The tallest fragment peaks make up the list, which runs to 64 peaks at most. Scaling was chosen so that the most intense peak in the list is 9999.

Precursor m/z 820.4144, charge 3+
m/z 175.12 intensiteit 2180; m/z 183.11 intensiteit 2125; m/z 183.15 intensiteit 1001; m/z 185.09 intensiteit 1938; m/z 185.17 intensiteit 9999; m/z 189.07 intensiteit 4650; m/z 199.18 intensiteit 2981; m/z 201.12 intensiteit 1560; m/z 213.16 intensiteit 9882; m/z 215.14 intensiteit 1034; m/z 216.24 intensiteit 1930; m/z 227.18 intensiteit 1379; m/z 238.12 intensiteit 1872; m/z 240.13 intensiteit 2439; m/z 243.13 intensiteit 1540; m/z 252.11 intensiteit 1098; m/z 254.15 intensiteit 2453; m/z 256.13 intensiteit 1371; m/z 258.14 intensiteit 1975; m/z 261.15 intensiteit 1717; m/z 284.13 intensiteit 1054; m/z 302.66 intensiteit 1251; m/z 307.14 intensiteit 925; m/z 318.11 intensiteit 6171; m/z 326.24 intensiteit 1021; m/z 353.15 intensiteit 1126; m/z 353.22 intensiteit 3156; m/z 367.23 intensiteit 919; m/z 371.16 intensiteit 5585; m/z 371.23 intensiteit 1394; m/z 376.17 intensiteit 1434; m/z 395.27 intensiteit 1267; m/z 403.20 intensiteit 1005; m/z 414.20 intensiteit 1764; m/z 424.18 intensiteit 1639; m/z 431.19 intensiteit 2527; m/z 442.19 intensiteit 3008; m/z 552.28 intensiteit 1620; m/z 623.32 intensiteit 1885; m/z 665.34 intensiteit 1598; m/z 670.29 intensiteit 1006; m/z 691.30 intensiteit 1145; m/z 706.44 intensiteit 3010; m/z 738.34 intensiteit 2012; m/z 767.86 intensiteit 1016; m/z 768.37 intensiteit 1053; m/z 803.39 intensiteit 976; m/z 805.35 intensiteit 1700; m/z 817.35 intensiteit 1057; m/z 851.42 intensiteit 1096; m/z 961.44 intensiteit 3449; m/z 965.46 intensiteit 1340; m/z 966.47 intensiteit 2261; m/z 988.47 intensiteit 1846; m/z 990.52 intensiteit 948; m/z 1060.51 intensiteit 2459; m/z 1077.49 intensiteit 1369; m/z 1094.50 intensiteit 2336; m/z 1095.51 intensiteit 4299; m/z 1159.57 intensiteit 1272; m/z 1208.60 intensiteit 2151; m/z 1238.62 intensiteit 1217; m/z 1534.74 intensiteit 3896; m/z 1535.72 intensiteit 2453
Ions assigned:
691.30 → y5
805.35 → y6 +N
961.44 → y8 +GV
1060.51 → y9 +V
1159.57 → y10 +V
1534.74 → y13 +PMF
767.86 → y13^2+
803.39 → y14^2+ +A
988.47 → y18^2+
213.16 → b2 +VI
326.24 → b3 +I
395.27 → b4-H2O
185.17 → a2
238.12 → int(SAP-H2O)
256.13 → int(SAP)
284.13 → int(DAP)
371.16 → int(PSAD)
376.17 → int(PMF)
442.19 → int(PSADA)
Assignment: VIISAPSADAPMFVVGVNHEKYD
Estimated confidence: good
Modifications: none; Monoisotopic mass: 2458.2202 Da; Error: +0.5 ppm; Explained intensity: 39%; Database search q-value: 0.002; From protein: Glyceraldehyde-3-phosphate dehydrogenase (EmuJ_000254600, A0A087W2E9); Position in protein: 118-140; Taxon: Echinococcus multilocularis; Neutral mass: 2458.221 Da; Peptide ends: one end was not made by the enzyme

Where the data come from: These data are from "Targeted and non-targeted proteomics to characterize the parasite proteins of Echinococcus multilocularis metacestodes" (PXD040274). The analysed material came from Echinococcus multilocularis. Proteins were proteolysed with trypsin. Fragmentation was carried out by HCD.